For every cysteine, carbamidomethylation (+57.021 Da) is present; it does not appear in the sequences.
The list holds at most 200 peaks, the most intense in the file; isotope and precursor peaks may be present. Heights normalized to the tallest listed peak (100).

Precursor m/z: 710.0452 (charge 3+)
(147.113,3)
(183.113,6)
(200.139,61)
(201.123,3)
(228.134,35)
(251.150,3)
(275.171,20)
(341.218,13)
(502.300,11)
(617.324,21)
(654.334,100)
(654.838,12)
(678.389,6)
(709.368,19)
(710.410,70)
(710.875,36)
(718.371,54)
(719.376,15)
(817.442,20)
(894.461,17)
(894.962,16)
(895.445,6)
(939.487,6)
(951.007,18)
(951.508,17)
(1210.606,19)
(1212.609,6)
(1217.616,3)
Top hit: NLLSNLQKGDEVVTN[Deamidated]GGIAGK - firm, 98%
Elemental formula: C90H154N26O33
Calculated mass: 2127.1172 Da
Matched intensity: 55%
Explained peaks: y1 (147.113); LS-H2O internal (183.113); a2 (200.139); LS internal (201.123); b2 (228.134); y3 (275.171); b3 (341.218); y6 (502.300); y7 (617.324); y8 (718.371); y8 13C (719.376); y9 (817.442); y18(2+) (894.461); y18(2+) 13C (894.962); y19(2+) (951.007); y19(2+) 13C (951.508); b11 (1212.609)

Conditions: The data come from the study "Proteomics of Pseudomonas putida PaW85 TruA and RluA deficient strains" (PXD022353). Organism: Pseudomonas putida KT2440. The protein sample was treated with trypsin for digestion. Instrument used: LTQ Orbitrap XL.